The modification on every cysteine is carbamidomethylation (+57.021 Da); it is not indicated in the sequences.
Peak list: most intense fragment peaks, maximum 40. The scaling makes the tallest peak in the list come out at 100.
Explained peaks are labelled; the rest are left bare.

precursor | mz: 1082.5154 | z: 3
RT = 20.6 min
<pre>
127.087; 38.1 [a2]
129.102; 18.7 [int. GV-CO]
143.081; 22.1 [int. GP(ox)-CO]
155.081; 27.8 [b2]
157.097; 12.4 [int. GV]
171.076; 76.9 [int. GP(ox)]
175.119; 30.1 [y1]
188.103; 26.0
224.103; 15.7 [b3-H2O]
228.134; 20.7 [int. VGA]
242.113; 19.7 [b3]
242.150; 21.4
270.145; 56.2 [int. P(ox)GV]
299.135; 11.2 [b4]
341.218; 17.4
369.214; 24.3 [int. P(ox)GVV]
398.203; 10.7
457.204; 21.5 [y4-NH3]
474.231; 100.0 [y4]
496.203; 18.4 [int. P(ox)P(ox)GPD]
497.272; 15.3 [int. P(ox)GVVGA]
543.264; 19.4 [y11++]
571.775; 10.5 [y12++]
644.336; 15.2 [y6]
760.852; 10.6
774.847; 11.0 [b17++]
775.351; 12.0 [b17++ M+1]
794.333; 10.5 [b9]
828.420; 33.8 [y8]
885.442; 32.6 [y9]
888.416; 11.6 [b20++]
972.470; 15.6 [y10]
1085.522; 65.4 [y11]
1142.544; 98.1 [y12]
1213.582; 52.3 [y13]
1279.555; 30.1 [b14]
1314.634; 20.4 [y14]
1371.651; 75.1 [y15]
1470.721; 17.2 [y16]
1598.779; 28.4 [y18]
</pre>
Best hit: GPSGP(ox)P(ox)GPDGNKGEP(ox)GVVGAVGTAGP(ox)SGPSGLP(ox)GER 0.35; else GPSGPP(ox)GP(ox)DGNKGEP(ox)GVVGAVGTAGP(ox)SGPSGLP(ox)GER 0.35
The site of the modification is ambiguous.

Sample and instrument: The biological material was derived from Homo sapiens. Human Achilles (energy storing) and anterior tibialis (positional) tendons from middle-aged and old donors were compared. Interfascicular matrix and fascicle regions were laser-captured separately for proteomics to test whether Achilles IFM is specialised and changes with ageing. The peptides come from proteins digested with trypsin. Measurements were performed with Q Exactive as the instrument.